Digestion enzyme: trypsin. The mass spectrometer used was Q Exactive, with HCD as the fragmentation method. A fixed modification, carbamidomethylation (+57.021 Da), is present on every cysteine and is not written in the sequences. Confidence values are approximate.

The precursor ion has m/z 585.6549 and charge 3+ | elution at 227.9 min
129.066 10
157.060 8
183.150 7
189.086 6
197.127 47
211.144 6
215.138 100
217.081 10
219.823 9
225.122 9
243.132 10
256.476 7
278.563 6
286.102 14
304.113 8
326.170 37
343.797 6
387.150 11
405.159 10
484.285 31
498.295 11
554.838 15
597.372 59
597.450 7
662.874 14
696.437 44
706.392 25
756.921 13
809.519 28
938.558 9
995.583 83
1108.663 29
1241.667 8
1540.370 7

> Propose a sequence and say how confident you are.
EITSSEIGELVLSHLK
Posterior probability: 99%

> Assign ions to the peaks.
internal-TS: 189.086
a2: 215.138
internal-SE: 217.081
b2-H2O: 225.122
b2: 243.132
internal-SSE-H2O: 286.102
internal-SSE: 304.113
b3-H2O: 326.170
internal-TSSE: 405.159
y4: 484.285
y9++: 498.295
y10++: 554.838
y5: 597.372
y12++: 662.874
y6: 696.437
y13++: 706.392
y7: 809.519
y8: 938.558
y9: 995.583
y10: 1108.663

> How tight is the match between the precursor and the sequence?
Calculation gives m/z 585.6560, hence an error of -1.9 ppm.

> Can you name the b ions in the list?
b2.

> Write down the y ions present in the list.
y4, y5, y6, y7, y8, y9, y10, y12 and y13.